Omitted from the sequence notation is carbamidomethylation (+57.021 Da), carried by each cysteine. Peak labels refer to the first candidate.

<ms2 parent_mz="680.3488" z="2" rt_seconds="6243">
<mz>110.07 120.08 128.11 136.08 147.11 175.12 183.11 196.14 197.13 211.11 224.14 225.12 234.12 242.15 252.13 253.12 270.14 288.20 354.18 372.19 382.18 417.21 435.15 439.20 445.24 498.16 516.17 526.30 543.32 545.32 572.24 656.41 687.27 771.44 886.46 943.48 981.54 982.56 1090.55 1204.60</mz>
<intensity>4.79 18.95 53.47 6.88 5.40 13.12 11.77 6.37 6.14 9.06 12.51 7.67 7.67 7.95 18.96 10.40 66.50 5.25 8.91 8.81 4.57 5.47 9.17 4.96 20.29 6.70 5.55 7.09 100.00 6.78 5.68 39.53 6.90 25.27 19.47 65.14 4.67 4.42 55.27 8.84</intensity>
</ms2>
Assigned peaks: 175.12 is y1+ +R | 288.20 is y2+ +L | 543.32 is y5+ +PSA | 656.41 is y6+ +I | 771.44 is y7+ +D | 886.46 is y8+ +D | 943.48 is y9+ +G | 1090.55 is y10+ +F | 1204.60 is y11+ +N | 270.14 is b2+ +[Acetyl]-LN | 417.21 is b3+ +F | 526.30 is y5-NH3+ | 252.13 is b2-H2O+ | 253.12 is b2-NH3+ | 572.24 is b5-NH3+ | 687.27 is b6-NH3+ | 128.11 is a1+ | 242.15 is a2+ | 435.15 is internal FGDD | 120.08 is imm. F
Assignment: [Acetyl]-LNFGDDIPSALR
Estimated probability: 0.65
Close rivals: none
Observed mass: 1358.683 Da

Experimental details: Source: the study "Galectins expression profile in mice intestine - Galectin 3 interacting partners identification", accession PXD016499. This sample is of Mus musculus origin. Conditions of this sample: strain: C57BL/6; material: jejunum enterocytes. The digestion used trypsin. Precursors were fragmented using HCD.